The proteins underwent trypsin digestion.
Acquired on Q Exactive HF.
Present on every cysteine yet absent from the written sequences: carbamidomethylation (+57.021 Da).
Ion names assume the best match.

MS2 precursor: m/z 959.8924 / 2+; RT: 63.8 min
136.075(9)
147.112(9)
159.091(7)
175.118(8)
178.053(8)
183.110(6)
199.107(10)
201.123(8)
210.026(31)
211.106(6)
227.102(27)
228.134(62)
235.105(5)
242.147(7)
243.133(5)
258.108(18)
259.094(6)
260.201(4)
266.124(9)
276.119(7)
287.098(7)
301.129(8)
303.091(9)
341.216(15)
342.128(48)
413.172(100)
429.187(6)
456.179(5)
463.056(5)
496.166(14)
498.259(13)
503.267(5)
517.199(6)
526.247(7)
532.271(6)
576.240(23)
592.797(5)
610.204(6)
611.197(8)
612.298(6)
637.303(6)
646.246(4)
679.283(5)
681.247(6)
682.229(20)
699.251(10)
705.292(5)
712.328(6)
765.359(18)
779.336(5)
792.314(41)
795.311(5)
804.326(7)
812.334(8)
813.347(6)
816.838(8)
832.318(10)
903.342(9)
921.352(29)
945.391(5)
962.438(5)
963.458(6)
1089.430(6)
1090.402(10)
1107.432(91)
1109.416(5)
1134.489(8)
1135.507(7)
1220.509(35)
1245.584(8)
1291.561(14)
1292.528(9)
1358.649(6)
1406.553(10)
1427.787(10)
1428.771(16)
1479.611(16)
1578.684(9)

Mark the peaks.
  276.119 y2 +QE
  413.172 y3 +H
  576.240 y4 +Y
  705.292 y5 +E
  792.314 y6 +S
  921.352 y7 +E
  1107.432 y8 +W
  1220.509 y9 +I
  1291.561 y10 +A
  1406.553 y11 +D
  816.838 y13²⁺ +PE
  287.098 b3 +GDN
  699.251 b7
  812.334 b8 +I
  258.108 y2-H2O
  259.094 y2-NH3
  903.342 y7-H2O
  1089.430 y8-H2O
  1090.402 y8-NH3
  496.166 b5-NH3
  610.204 b6-H2O
  611.197 b6-NH3
  681.247 b7-H2O
  682.229 b7-NH3
  795.311 b8-NH3
  199.107 int. PE-CO
  227.102 int. PE
  266.124 int. HQ
  301.129 int. YH
  342.128 int. PED
  429.187 int. YHQ
  517.199 int. SEYH
  526.247 int. PEDAI
  712.328 int. PEDAIW
  136.075 Imm-Y
  159.091 Imm-W

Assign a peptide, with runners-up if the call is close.
GDNPEDAIWESEYHQE (confidence 0.99)

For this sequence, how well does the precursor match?
Calculated m/z 959.8899 implies an error of +2.6 ppm.

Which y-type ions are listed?
y2, y3, y4, y5, y6, y7, y8, y9, y10, y11 and y13.

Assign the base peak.
The annotation at m/z 413.172 is y3, which stands for the last 3 residues (HQE), charge 1+.

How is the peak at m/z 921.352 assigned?
m/z 921.352 is y7: the last 7 residues (ESEYHQE), charge 1+.